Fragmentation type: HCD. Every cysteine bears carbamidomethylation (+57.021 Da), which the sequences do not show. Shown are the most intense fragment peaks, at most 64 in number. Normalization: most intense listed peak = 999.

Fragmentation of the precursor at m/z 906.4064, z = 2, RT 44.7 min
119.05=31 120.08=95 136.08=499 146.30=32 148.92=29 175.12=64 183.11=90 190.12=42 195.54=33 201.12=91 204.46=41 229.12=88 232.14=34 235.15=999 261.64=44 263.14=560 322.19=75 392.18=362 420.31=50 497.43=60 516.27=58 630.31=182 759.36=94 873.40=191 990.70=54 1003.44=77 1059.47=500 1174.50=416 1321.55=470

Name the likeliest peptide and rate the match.
YVEVFDGENENGHFR, 99%

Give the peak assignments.
a2	235.15
b2	263.14
y9	1059.47
imm(Y)	136.08
y11	1321.55
y10	1174.50
b3	392.18
y7	873.40
y5	630.31
imm(F)	120.08
y6	759.36
internal VE-CO	201.12
internal VE	229.12
y2	322.19
y1	175.12
y4	516.27

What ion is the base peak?
The peak at m/z 235.15 is the ion a2, which here means the first 2 residues (YV), charge 1+, minus CO.

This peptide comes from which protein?
Neuropilin-1 (NRP1, O14786), residues 86 to 100.

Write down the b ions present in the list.
b2 and b3.

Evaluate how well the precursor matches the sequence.
Error +4.0 ppm vs. calculated m/z 906.4028.